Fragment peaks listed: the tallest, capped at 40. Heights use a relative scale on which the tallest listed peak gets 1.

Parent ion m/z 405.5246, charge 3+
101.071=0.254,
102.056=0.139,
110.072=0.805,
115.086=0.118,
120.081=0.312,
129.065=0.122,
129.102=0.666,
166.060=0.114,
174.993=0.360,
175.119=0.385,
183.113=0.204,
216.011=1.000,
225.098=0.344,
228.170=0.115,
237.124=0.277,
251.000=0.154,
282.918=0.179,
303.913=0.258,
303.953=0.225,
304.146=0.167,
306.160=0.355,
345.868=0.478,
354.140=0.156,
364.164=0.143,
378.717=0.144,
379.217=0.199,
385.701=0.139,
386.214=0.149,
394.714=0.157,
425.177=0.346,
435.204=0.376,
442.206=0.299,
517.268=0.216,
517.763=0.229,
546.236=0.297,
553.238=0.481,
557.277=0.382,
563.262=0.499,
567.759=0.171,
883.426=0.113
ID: SHEAQVQEMR (0.99)
Modified residues: none; Theoretical neutral mass: 1213.5510 Da; Error: +0.8 ppm; Matched intensity: 38%; Bond coverage: 8 of 9; From protein: Myosin-11 (Myh11, O08638); Protein's organism: Mus musculus; Precursor neutral mass: 1213.552 Da; Residues the ladder does not order: S1-H2
Peak annotations: 101.071 = imm Q; 102.056 = imm E; 110.072 = imm H; 175.119 = y1+; 225.098 = b2+; 306.160 = y2+; 354.140 = b3+; 425.177 = b4+; 435.204 = y3+; 546.236 = y4-NH3+; 553.238 = b5+; 563.262 = y4+

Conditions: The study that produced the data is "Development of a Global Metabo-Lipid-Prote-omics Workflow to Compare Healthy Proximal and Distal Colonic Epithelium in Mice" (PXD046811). Sample: Mus musculus. Digestion was done with trypsin. Acquired on Q Exactive HF-X with HCD.